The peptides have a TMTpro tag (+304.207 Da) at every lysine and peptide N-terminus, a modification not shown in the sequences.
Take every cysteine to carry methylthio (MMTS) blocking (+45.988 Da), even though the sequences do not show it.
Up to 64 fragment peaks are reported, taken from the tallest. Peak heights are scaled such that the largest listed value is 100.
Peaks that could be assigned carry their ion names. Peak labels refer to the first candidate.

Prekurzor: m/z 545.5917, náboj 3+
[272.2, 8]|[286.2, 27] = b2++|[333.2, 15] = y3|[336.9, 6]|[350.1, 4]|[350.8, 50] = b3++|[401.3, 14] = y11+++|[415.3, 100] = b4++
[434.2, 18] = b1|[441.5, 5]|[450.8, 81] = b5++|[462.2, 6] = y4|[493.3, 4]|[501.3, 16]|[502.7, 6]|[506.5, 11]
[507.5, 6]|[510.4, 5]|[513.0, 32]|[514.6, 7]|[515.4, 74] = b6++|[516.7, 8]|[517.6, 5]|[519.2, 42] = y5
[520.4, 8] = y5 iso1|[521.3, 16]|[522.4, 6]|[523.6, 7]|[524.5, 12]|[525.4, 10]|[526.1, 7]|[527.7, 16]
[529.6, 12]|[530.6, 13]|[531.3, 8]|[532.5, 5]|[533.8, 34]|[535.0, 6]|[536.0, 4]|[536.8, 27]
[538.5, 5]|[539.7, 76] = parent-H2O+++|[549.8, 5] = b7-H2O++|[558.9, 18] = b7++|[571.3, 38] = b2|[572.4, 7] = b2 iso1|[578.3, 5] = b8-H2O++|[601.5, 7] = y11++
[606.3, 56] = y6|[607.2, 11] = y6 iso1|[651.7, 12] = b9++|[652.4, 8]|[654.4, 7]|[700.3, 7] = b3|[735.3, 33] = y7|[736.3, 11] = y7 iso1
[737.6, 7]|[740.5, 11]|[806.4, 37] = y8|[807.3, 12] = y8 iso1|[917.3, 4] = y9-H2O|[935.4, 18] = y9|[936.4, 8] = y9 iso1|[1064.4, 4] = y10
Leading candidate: EHEEAESGEGTR
Estimated confidence: secure
Error: +1.7 ppm
Explained intensity: 70%
Bond coverage: 9 of 11
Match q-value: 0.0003
Protein match: Solute carrier family 12 member 4 (SLC12A4, Q9UP95)
Taxon: Homo sapiens
Residues the ladder does not order: G10-R12

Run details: Sample from Homo sapiens. Conditions of this sample: strain: neuroblastoma cell line expressing inducible ALK-BirA*; material: cells; extract: streptavidin pull-down of biotinylated proteins. The protease here was trypsin. Instrument used: Orbitrap Fusion Lumos. Fragmentation used: CID. Fragment masses are of low resolution, good to about 0.5 m/z.